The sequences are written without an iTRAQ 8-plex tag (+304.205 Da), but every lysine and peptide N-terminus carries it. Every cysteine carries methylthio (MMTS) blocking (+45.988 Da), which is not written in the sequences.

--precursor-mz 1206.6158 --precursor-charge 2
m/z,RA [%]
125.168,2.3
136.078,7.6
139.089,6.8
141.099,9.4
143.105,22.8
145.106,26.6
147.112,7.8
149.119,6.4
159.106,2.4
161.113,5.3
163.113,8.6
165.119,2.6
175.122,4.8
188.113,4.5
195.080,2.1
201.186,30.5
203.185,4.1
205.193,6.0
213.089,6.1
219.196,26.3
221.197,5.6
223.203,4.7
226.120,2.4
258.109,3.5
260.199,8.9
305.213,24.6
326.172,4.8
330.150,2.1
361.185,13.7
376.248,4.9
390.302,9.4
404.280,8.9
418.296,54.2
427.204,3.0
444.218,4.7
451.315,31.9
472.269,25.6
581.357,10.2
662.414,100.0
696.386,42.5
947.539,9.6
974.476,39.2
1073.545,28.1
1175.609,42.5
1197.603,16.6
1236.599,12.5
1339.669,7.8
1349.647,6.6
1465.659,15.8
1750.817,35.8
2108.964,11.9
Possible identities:
* IYDYDVYNDLGNPDK 0.99
PTMs: only the fixed ones
Matched intensity: 39%
Cleavages seen: 8 of 14
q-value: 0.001
Protein: Lipoxygenase (Lalb_Chr01g0013531, A0A6A4R6W8)
Position in protein: 216-230
Order taken from the database: Y4-D5, N8-D9, L10-D14
Assignments:
- b1, 418.296
- b3, 696.386
- b5, 974.476
- y1, 451.315
- b6, 1073.545
- whole tag, 305.213
- parent-H2O++, 1197.603
- b9, 1465.659
- b7, 1236.599
- b2, 581.357
- y6, 947.539
- a1, 390.302
- y9, 1339.669
- immonium Y, 136.078

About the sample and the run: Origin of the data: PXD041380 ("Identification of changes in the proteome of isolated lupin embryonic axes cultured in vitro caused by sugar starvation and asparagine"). Species in the dataset: Lupinus albus and Lupinus mutabilis. The study asks how sugar starvation and asparagine feeding change the proteome of lupin embryonic axes, with a focus on lipid breakdown, peroxisomes and autophagy. Embryonic axes of white lupin and Andean lupin were isolated from imbibed seeds and cultured for 96 h in the dark on Heller medium with or without 60 mM sucrose, each with or without 35 mM asparagine. Proteins were compared by multiplexed iTRAQ labelling in three independent experiments. Axes ground in liquid nitrogen, Tris buffer extraction, TCA/acetone precipitation, FASP digestion, iTRAQ 8plex labelling, pooled, high-pH reversed-phase fractionation (25 fractions), LC-MS/MS on Q Exactive. The digestion used trypsin. MS used: Q Exactive.